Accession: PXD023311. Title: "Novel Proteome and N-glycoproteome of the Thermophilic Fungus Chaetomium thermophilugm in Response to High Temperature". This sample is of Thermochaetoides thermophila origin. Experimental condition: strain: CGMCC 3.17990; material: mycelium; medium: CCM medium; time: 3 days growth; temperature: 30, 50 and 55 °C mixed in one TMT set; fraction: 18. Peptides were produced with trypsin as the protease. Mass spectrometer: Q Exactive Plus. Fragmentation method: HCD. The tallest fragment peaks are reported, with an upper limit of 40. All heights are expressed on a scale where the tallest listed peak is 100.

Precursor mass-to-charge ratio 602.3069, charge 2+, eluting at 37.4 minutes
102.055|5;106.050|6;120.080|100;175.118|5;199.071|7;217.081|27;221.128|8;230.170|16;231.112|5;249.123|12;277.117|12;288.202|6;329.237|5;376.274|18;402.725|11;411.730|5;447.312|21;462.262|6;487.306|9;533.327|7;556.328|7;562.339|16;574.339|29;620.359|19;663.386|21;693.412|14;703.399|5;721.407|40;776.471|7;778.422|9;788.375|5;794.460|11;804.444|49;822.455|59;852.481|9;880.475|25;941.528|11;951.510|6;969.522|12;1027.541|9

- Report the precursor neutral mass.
  From (m/z − 1.00728) × 2 we get 1202.599 Da.

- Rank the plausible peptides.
  [TMT6plex]-VGTSFTFES
Confidence in the match: 0.99
Competing matches: -

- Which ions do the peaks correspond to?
  102.055 imm. E | 106.050 y1 | 120.080 imm. F | 217.081 y2-H2O | 221.128 internal FT-CO | 230.170 tag ion | 231.112 internal FT-H2O | 249.123 internal FT | 277.117 internal FE | 329.237 b1 | 487.306 b3 | 556.328 b4-H2O | 574.339 b4 | 693.412 a5 | 703.399 b5-H2O | 721.407 b5 | 794.460 a6 | 804.444 b6-H2O | 822.455 b6 | 941.528 a7 | 951.510 b7-H2O | 969.522 b7

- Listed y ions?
  y1.

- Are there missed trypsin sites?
  None.

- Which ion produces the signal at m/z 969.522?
  m/z 969.522 is labelled b7, which refers to the first 7 residues (VGTSFTF), charge 1+.